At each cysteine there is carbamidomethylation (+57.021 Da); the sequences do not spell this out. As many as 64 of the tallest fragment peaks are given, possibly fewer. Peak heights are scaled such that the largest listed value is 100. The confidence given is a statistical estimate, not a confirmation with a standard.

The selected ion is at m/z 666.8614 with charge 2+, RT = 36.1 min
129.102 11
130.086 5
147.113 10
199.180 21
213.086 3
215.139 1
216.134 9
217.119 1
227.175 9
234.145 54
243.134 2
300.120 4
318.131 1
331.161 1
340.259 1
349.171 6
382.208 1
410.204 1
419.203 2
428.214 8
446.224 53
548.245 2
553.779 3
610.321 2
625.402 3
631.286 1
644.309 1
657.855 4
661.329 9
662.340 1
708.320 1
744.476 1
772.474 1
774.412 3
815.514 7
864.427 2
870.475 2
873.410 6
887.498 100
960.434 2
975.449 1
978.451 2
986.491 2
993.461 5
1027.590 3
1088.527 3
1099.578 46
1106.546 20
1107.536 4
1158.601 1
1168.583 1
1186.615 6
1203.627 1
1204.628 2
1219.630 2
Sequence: LILERFDPDSK
Estimated probability: 0.99
Alternative assignments: none
Molecular formula: C60H97N15O19
Calculated mass: 1331.7085 Da
Marked peaks: y1 (147.11), y2 (234.15), y3 (349.17), y4 (446.22), y6 (708.32), y7 (864.43), y8 (993.46), y9 (1106.55), y9^2 (553.78), y10 (1219.63), y10^2 (610.32), b2 (227.18), b3 (340.26), b5 (625.40), b6 (772.47), b7 (887.50), b9 (1099.58), b10 (1186.62), y1-H2O (129.10), y1-NH3 (130.09), y2-H2O (216.13), y2-NH3 (217.12), y3-H2O (331.16), y4-H2O (428.21), y8-H2O (975.45), y9-H2O (1088.53), b7-NH3 (870.48), a2 (199.18), a6 (744.48), precursor-H2O^2 (657.86), DP internal (213.09), LE-CO internal (215.14), LE internal (243.13), PDS internal (300.12), RFD internal (419.20), ERFD internal (548.25)

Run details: Sample conditions: run type: standard. Fragmentation | HCD. Material: synthetic peptides.